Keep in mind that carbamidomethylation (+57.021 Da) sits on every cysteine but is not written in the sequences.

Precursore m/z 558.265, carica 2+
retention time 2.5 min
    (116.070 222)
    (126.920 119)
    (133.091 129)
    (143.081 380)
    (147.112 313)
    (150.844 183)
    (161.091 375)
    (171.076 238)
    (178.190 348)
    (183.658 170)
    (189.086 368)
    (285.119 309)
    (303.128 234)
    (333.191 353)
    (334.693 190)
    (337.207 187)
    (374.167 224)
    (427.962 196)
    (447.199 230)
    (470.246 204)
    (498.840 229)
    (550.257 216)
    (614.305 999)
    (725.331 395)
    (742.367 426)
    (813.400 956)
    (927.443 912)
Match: STNAQGSHWK (confident)
Modifications: none
Molecular formula: C47H70N16O16
Matched intensity: 69%
Bond coverage: 7 of 9
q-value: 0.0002
Neutral mass: 1114.515 Da
Interpreted peaks:
147.11: y1+
161.09: a2+
171.08: b2-H2O+
189.09: b2+
285.12: b3-H2O+
303.13: b3+
333.19: y2+
374.17: b4+
470.25: y3+
614.31: y5+
725.33: y6-NH3+
742.37: y6+
813.40: y7+
927.44: y8+

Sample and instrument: The peptides come from proteins digested with trypsin. The peptides were measured on Orbitrap Fusion Lumos.